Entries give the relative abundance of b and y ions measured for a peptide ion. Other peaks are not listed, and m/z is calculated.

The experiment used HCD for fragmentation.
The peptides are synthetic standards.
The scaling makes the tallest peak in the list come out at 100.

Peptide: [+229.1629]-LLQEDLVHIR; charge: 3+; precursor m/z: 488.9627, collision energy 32
175.119	19	y1+
213.135	36	y3++
262.669	18	y4++
288.203	22	y2+
319.211	13	y5++
343.254	31	b1+
376.724	8	y6++
425.262	100	y3+
441.246	2	y7++
456.338	71	b2+
524.330	75	y4+
584.397	50	b3+
589.343	3	b8++
637.414	32	y5+
713.440	14	b4+
752.441	32	y6+
828.466	81	b5+
881.484	20	y7+
941.551	24	b6+
1009.543	2	y8+
1040.619	8	b7+

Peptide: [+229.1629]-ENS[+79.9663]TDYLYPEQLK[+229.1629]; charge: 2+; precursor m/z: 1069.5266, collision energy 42
359.213	76	b1+
376.276	99	y1+
473.256	47	b2+
489.360	45	y2+
617.418	35	y3+
746.461	8	y4+
843.514	100	y5+
856.329	13	b5+
1006.577	27	y6+
1019.392	3	b6+
1119.661	3	y7+
1282.724	3	y8+

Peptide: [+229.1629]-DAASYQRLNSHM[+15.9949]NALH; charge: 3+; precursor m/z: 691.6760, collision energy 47
156.077	100	y1+
269.161	5	y2+
345.197	16	b1+
416.234	10	b2+
487.271	13	b3+
511.267	9	b7++
567.809	2	b8++
574.303	17	b4+
624.830	13	b9++
668.346	19	b10++
736.876	9	b11++
737.367	11	b5+
865.425	4	b6+

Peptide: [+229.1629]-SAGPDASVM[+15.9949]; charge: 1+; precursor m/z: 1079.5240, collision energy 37
166.053	2	y1+
265.122	1	y2+
317.202	21	b1+
388.239	24	b2+
445.261	24	b3+
542.314	2	b4+
657.341	100	b5+
728.378	27	b6+
815.410	38	b7+
914.478	11	b8+

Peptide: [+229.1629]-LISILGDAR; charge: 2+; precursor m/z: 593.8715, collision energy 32
175.119	6	y1+
246.156	100	y2+
343.254	12	b1+
418.204	1	y4+
456.338	9	b2+
531.289	1	y5+
543.370	6	b3+
644.373	1	y6+
656.454	10	b4+
731.405	7	y7+
769.539	8	b5+
826.560	3	b6+
844.489	9	y8+
941.587	66	b7+
1012.624	3	b8+

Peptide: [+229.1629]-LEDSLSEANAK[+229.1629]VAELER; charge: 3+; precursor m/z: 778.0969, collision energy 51
175.119	73	y1+
304.162	7	y2+
343.254	35	b1+
417.246	25	y3+
472.297	31	b2+
546.288	5	y4+
587.324	100	b3+
617.325	11	y5+
674.356	58	b4+
716.394	7	y6+
787.440	18	b5+
874.472	14	b6+
1003.515	9	b7+
1074.552	4	b8+
1188.595	4	b9+
1259.632	3	b10+

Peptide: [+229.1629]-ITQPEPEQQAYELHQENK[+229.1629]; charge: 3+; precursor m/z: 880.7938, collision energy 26
343.254	31	b1+
376.276	16	y1+
442.743	90	y5++
444.302	19	b2+
490.319	44	y2+
499.285	53	y6++
563.806	26	y7++
572.361	74	b3+
619.361	70	y3+
645.338	30	y8++
680.857	16	y9++
744.886	8	y10++
747.420	94	y4+
798.456	100	b5+
808.915	13	y11++
884.479	92	y5+
921.963	60	y13++
947.481	54	b14++
997.563	30	y6+
1011.510	42	b15++
1024.551	18	b7+
1035.010	51	y15++
1076.031	18	b16++
1126.605	17	y7+
1149.564	28	y17++
1152.610	10	b8+
1280.668	11	b9+
1289.669	11	y8+
1351.706	8	b10+
1360.706	9	y9+
1643.811	8	b12+

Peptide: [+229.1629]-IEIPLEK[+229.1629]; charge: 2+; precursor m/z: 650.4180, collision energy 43
343.254	23	b1+
376.276	25	y1+
472.297	100	b2+
505.318	16	y2+
585.381	29	b3+
618.402	6	y3+
682.434	3	b4+
715.455	65	y4+
795.518	2	b5+
828.539	8	y5+
924.560	3	b6+
957.582	6	y6+

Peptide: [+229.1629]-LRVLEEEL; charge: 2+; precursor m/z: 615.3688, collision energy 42
132.102	71	y1+
261.145	5	y2+
343.254	25	b1+
356.258	24	b4++
390.187	1	y3+
420.779	100	b5++
485.300	100	b6++
499.355	16	b2+
549.821	58	b7++
598.424	7	b3+
711.508	7	b4+
840.550	20	b5+
887.483	7	y7+
969.593	16	b6+
1098.636	5	b7+